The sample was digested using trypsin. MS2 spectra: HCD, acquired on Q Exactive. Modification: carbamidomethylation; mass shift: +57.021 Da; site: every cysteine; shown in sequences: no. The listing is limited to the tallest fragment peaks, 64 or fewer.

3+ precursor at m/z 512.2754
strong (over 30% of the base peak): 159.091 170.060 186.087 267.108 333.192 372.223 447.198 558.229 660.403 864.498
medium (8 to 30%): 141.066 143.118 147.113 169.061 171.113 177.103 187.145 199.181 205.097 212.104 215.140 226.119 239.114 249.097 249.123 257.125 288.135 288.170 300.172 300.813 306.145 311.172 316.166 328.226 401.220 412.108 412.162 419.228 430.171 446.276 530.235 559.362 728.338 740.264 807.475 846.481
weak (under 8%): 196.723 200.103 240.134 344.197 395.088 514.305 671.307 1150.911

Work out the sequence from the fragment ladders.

The precursor sits at m/z 512.2754 with charge 3+, so the neutral mass is 1533.804 Da.

y series (read from the C-terminus; start 19.018, water plus a proton):
y1 147.113: +128.095 = K
y2 333.192: +186.079 = W
y3 446.276: +113.084 = L/I
y4 559.362: +113.086 = L/I
y5 660.403: +101.041 = T
y6 807.475: +147.072 = F
y7 864.498: +57.023 = G
MH+ - last y ion: 670.31 = an open gap

With a proton (1.007) as the starting point, the b ladder from the N-terminus reads:
b2 267.108: +266.101 = a gap that may be E + H (this step gives no order)
b3 430.171: +163.063 = Y
b4 558.229: +128.058 = Q
b5 671.307: +113.078 = L/I
b6 728.338: +57.031 = G

What the steps support is [266.101]YQLGFTLLWK; they leave the rest open. Each L may be isoleucine.

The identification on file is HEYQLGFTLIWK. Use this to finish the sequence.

Gap 266.101 -> HE (266.102)
Total: 1533.798 Da calculated, 1533.804 Da from the precursor.

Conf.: 0.99
Peak labels:
  143.118 int LG-CO
  147.113 y1+
  159.091 imm. W
  171.113 int LG
  177.103 int GF-CO
  187.145 int TL-CO
  205.097 int GF
  215.140 int TL
  239.114 a2+
  249.097 b2-H2O+
  249.123 int FT
  267.108 b2+
  288.135 int GFT-H2O
  300.172 int IW
  306.145 int GFT
  316.166 y2-NH3+
  333.192 y2+
  412.162 b3-H2O+
  419.228 int LGFT
  430.171 b3+
  446.276 y3+
  514.305 int TLIW
  530.235 a4+
  558.229 b4+
  559.362 y4+
  660.403 y5+
  671.307 b5+
  728.338 b6+
  807.475 y6+
  846.481 y7-H2O+
  864.498 y7+